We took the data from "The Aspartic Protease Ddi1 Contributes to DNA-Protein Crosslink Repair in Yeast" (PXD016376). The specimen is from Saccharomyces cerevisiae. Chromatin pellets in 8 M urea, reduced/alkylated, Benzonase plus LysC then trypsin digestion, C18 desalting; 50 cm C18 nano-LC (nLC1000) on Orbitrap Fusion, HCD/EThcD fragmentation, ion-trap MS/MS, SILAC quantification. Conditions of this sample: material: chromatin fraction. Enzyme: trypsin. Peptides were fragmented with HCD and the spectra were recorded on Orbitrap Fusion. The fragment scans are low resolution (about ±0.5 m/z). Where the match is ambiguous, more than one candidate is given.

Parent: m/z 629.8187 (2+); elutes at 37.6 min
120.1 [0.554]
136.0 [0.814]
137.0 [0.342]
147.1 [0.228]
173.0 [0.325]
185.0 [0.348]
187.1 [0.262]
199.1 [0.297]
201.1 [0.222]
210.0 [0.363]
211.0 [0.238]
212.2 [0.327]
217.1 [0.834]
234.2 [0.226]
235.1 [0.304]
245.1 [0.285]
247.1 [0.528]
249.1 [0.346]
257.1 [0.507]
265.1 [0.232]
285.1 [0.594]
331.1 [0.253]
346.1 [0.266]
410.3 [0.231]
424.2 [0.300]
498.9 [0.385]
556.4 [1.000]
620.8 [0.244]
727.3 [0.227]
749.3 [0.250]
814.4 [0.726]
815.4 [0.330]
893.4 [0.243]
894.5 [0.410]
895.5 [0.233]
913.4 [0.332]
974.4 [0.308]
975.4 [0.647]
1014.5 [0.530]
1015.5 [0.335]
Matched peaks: 147.1 is y1, 234.2 is y2, 727.3 is y7, 814.4 is y8, 913.4 is y9, 1014.5 is y10, 556.4 is y11++, 245.1 is b2, 346.1 is b3, 217.1 is a2, 620.8 is p-H2O++, 136.0 is immonium Y, 815.4 is y8 13C, 1015.5 is y10 13C
Candidates: {"FPTVSATSAYSK": "99%"}
Modified residues: none
Monoisotopic mass: 1257.6241 Da
Cleavages seen: 7 of 11
Neutral mass: 1257.623 Da